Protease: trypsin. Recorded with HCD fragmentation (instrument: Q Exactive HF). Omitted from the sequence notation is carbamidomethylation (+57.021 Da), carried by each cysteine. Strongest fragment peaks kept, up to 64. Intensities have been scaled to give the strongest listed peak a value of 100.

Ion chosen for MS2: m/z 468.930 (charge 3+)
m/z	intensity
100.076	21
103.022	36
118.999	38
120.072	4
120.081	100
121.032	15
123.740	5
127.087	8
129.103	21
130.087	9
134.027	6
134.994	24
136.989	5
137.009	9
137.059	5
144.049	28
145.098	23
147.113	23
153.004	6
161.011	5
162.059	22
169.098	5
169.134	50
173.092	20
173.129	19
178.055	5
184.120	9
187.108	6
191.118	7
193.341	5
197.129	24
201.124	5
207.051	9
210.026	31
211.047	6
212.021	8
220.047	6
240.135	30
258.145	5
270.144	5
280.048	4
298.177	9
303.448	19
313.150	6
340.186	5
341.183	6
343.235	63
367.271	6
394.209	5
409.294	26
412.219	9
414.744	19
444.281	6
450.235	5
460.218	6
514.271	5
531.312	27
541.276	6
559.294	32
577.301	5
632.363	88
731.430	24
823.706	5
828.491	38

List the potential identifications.
1. ATVSAFPVTSTPVK [0.99]

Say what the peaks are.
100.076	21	n/a
103.022	36	n/a
118.999	38	n/a
120.072	4	n/a
120.081	100	Imm-F
121.032	15	n/a
123.740	5	n/a
127.087	8	n/a
129.103	21	y1-H2O
130.087	9	y1-NH3
134.027	6	n/a
134.994	24	n/a
136.989	5	n/a
137.009	9	n/a
137.059	5	n/a
144.049	28	n/a
145.098	23	a2
147.113	23	y1
153.004	6	n/a
161.011	5	n/a
162.059	22	n/a
169.098	5	VS-H2O internal
169.134	50	PV-CO internal
173.092	20	b2
173.129	19	TV-CO internal
178.055	5	n/a
184.120	9	n/a
187.108	6	VS internal
191.118	7	n/a
193.341	5	n/a
197.129	24	PV internal
201.124	5	TV internal
207.051	9	n/a
210.026	31	n/a
211.047	6	n/a
212.021	8	n/a
220.047	6	n/a
240.135	30	VSA-H2O internal
258.145	5	VSA internal
270.144	5	n/a
280.048	4	n/a
298.177	9	PVT internal
303.448	19	n/a
313.150	6	n/a
340.186	5	n/a
341.183	6	b4-H2O
343.235	63	y3
367.271	6	n/a
394.209	5	n/a
409.294	26	n/a
412.219	9	b5-H2O
414.744	19	y8^2
444.281	6	y4
450.235	5	n/a
460.218	6	n/a
514.271	5	n/a
531.312	27	y5
541.276	6	n/a
559.294	32	b6-H2O
577.301	5	b6
632.363	88	y6
731.430	24	y7
823.706	5	n/a
828.491	38	y8

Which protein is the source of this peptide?
Msl-2, isoform A (Dvir\msl-2, B4LSG7), residues 486 to 499 (other genes whose proteins hold it: 1).

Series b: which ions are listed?
b2 and b6.